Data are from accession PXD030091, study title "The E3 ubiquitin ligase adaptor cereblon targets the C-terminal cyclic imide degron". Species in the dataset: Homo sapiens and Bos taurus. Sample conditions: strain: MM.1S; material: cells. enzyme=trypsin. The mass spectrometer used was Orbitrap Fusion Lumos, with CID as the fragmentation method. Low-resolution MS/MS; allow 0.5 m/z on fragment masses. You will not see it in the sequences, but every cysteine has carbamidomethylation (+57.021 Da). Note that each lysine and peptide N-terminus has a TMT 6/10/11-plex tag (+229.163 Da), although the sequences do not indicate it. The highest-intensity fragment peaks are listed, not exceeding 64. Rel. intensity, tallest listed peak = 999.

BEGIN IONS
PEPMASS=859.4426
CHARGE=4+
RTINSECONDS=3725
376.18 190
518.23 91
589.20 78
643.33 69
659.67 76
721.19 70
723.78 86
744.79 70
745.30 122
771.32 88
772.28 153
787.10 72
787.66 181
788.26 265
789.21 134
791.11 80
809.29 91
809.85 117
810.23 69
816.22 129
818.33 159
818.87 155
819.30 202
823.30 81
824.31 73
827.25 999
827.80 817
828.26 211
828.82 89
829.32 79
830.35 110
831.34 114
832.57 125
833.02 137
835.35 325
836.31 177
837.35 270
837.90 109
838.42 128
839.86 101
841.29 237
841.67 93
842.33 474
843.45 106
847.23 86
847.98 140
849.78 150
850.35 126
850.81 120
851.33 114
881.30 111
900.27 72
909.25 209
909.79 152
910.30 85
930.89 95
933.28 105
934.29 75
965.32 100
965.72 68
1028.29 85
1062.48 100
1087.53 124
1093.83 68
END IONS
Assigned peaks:
- y7, 835.35
- y18^2, 881.30
- y19^2 +V, 930.89
- b4, 771.32
- b6 +YQ, 1062.48
- b15^2, 965.72
- y7 13C, 836.31
Sequence: LYQHYQQQQQVAGGALGATEAQPQGHLQR
Conf.: fairly confident
Close rivals: nothing close
Chemical formula: C146[13C]4H233N46[15N]O46
Monoisotopic mass: 3433.7442 Da
Precursor mass error: -0.9 ppm
Cleavages seen: 6 of 28
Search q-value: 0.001